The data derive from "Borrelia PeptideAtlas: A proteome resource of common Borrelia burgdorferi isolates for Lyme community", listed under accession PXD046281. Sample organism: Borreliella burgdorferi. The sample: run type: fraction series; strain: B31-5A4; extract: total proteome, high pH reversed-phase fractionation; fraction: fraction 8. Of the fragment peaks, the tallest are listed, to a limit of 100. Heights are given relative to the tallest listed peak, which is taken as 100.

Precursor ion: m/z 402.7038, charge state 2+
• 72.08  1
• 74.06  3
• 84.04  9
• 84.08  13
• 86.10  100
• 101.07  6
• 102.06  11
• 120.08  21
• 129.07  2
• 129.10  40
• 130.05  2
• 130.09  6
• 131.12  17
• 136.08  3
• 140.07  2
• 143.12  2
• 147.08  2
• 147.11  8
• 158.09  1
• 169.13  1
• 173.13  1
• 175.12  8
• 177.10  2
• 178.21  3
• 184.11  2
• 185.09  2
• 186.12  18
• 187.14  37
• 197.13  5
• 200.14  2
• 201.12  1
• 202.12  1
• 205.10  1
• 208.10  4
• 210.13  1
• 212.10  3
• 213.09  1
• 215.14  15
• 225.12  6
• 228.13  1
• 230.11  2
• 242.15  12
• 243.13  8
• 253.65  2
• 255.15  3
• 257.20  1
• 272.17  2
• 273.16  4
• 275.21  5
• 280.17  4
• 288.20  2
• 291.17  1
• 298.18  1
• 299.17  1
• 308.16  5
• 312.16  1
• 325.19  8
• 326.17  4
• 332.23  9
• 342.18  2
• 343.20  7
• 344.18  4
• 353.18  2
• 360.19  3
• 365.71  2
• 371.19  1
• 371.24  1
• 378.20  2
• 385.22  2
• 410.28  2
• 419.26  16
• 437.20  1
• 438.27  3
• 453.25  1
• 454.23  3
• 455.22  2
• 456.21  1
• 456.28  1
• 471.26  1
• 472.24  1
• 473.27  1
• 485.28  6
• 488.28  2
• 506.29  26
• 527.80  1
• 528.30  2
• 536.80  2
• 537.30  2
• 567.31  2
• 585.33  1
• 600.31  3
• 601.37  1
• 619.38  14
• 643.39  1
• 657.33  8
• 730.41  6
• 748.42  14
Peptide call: no peptide assigned